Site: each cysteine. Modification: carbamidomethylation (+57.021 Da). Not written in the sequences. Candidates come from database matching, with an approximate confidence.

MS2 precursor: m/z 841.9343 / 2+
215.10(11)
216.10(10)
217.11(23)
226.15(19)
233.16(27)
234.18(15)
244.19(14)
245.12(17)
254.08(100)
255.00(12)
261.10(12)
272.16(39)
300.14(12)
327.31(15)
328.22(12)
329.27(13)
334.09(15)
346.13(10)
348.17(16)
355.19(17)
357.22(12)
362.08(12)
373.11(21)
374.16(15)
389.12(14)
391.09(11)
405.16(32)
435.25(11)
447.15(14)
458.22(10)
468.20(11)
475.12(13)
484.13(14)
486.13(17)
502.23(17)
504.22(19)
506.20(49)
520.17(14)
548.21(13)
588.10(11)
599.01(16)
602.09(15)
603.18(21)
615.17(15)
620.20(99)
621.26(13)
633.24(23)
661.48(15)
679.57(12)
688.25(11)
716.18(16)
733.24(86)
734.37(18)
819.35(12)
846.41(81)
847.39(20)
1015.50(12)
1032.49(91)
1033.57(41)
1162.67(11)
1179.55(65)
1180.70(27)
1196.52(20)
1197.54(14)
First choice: GTIMTFWLINTGNSK (confidence 0.98)
Modified residues: none
Formula: C76H119N19O22S
Precursor error: +2.5 ppm
Bond coverage: 9 of 14
Protein match: Uncharacterized protein YybN (yybN, P37490)
Position in protein: 76-90
Species: Bacillus subtilis
Measured neutral mass: 1681.854 Da
Order taken from the database: G1-I3, M4-T5, N13-K15
Peak annotations: y3 +NSK at 348.17; y4 +G at 405.16; y5 +T at 506.20; y6 +N at 620.20; y7 +I at 733.24; y8 +L at 846.41; y9 +W at 1032.49; y10 +F at 1179.55; b3 +GTI at 272.16; b5 +MT at 504.22; y2-NH3 at 217.11; y6-NH3 at 603.18; y9-NH3 at 1015.50; b3-H2O at 254.08; b5-H2O at 486.13; b6-H2O at 633.24; b7-H2O at 819.35; a3 at 244.19; y6 iso1 at 621.26; y7 iso1 at 734.37; y8 iso1 at 847.39; y9 iso1 at 1033.57; y10 iso1 at 1180.70

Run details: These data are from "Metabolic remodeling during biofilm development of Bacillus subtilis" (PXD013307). The sample material stems from Bacillus subtilis subsp. subtilis NCIB 3610 = ATCC 6051 = DSM 10. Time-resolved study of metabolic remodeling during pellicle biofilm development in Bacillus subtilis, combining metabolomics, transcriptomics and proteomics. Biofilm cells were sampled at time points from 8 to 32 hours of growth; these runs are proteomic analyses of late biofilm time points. The sample: strain: NCIB 3610; material: pellicle biofilm cells; time: 32 h. Protein digestion was performed with trypsin. Precursors were fragmented using HCD. Fragment masses are of low resolution, good to about 0.5 m/z.